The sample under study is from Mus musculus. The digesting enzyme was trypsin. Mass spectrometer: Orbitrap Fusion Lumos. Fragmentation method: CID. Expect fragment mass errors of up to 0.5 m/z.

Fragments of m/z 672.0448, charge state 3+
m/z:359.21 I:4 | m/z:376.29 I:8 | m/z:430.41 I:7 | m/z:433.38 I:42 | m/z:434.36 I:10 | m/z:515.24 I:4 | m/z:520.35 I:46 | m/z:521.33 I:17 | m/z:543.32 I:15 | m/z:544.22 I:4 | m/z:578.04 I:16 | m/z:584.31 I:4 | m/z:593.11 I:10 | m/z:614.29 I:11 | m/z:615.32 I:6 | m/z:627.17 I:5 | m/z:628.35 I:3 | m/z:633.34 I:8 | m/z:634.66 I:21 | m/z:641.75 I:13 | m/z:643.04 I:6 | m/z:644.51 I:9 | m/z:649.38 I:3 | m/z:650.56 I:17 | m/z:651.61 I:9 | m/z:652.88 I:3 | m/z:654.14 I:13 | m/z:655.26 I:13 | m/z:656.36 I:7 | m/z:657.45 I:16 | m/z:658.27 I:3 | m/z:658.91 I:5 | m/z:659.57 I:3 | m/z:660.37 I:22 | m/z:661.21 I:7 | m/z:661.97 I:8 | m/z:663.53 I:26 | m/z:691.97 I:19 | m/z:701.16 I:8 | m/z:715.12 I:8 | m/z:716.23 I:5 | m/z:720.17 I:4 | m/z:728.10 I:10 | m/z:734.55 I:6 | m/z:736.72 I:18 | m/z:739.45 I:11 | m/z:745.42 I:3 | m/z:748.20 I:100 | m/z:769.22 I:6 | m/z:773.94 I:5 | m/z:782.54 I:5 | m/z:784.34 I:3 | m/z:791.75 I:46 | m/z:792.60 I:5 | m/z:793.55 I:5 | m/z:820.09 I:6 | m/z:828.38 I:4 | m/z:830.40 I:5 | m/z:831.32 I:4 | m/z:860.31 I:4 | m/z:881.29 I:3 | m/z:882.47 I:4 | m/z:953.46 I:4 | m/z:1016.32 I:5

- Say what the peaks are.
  {"y1 +K[TMT6plex]": 376.29, "y2 +G": 433.38, "y3 +S": 520.35, "y4 +L": 633.34, "y9++": 593.11, "y10++ +D": 650.56, "y11++ +T": 701.16, "y12++ +A": 736.72, "b3 +C[Carbamidomethyl]VV": 359.21, "b5 +AL": 543.32, "b6 +A": 614.29, "b8 +TD": 830.40, "b11++ +PNI": 578.04, "b12++ +L": 634.66, "b14++ +NL": 748.20, "b15++ +S": 791.75, "y2 13C": 434.36, "b5 13C": 544.22, "b8 13C": 831.32}

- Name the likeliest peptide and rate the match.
  C[Carbamidomethyl]VVALATDPNILNLSGK[TMT6plex]
Probability correct: 99%

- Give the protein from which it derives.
  Dehydrogenase/reductase SDR family member 1 (Dhrs1, Q99L04), residues 235 to 251.

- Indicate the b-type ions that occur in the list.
  b3, b5, b6, b8, b11, b12, b14 and b15.

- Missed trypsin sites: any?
  No, none.

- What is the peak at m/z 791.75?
  Identity of m/z 791.75: b15++ - the first 15 residues (CVVALATDPNILNLS), charge 2+.